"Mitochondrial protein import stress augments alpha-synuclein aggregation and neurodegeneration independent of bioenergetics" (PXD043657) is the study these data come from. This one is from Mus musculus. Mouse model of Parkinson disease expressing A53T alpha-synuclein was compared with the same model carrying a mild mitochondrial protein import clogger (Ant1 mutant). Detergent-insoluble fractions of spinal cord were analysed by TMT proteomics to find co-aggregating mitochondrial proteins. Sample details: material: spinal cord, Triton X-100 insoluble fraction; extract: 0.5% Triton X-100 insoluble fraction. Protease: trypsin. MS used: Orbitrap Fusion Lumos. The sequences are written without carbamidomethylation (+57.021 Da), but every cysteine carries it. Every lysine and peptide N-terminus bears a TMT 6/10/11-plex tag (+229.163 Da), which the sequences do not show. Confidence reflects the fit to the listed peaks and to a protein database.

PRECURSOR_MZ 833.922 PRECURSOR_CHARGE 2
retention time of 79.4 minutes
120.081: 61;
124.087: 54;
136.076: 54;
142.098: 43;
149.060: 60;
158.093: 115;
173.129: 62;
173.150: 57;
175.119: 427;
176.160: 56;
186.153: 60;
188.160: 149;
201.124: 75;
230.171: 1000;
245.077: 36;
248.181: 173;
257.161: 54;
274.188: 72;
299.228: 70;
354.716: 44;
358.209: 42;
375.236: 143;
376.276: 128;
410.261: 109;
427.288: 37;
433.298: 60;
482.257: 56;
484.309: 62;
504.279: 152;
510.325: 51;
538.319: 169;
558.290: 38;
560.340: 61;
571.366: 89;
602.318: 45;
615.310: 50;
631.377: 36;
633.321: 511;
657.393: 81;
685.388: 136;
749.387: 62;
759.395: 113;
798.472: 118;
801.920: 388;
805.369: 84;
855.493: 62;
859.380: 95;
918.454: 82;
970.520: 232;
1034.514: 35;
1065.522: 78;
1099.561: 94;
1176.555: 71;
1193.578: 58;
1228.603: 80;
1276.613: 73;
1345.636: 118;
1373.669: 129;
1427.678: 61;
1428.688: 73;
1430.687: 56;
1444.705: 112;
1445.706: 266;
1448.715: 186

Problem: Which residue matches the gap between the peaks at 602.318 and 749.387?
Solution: Gap 147.069: phenylalanine (F), residue mass 147.068.

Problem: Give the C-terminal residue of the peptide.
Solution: Arginine, written R.

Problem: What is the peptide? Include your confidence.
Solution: PM(+15.99)QFLGDEETVR (prob. 0.85); alternatively P(+15.99)MQFLGDEETVR (prob. 0.10)
Same sequence; the site is what is uncertain.

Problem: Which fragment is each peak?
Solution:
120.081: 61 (Imm-F);
124.087: 54 (unassigned);
136.076: 54 (unassigned);
142.098: 43 (unassigned);
149.060: 60 (unassigned);
158.093: 115 (y1-NH3);
173.129: 62 (unassigned);
173.150: 57 (unassigned);
175.119: 427 (y1);
176.160: 56 (unassigned);
186.153: 60 (unassigned);
188.160: 149 (unassigned);
201.124: 75 (unassigned);
230.171: 1000 (whole tag);
245.077: 36 (unassigned);
248.181: 173 (unassigned);
257.161: 54 (y2-NH3);
274.188: 72 (y2);
299.228: 70 (a1);
354.716: 44 (unassigned);
358.209: 42 (y3-NH3);
375.236: 143 (y3);
376.276: 128 (unassigned);
410.261: 109 (b2-CH4SO);
427.288: 37 (unassigned);
433.298: 60 (unassigned);
482.257: 56 (unassigned);
484.309: 62 (unassigned);
504.279: 152 (y4);
510.325: 51 (unassigned);
538.319: 169 (b3-CH4SO);
558.290: 38 (unassigned);
560.340: 61 (unassigned);
571.366: 89 (unassigned);
602.318: 45 (b3);
615.310: 50 (y5-H2O);
631.377: 36 (unassigned);
633.321: 511 (y5);
657.393: 81 (unassigned);
685.388: 136 (b4-CH4SO);
749.387: 62 (b4);
759.395: 113 (unassigned);
798.472: 118 (b5-CH4SO);
801.920: 388 (precursor-CH4SO 2+);
805.369: 84 (y7);
855.493: 62 (b6-CH4SO);
859.380: 95 (unassigned);
918.454: 82 (y8);
970.520: 232 (b7-CH4SO);
1034.514: 35 (b7);
1065.522: 78 (y9);
1099.561: 94 (b8-CH4SO);
1176.555: 71 (y10-NH3);
1193.578: 58 (y10);
1228.603: 80 (b9-CH4SO);
1276.613: 73 (y11-CH4SO);
1345.636: 118 (unassigned);
1373.669: 129 (unassigned);
1427.678: 61 (unassigned);
1428.688: 73 (unassigned);
1430.687: 56 (unassigned);
1444.705: 112 (unassigned);
1445.706: 266 (unassigned);
1448.715: 186 (unassigned)

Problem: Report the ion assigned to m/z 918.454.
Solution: mz=918.454; ion=y8; description=the last 8 residues (LGDEETVR), charge 1+

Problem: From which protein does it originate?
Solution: Phosphoglycerate mutase 1 (Pgam1, Q9DBJ1), residues 229 to 240.

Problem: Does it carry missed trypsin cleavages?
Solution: No missed cleavages.

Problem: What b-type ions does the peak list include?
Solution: b3, b4 and b7.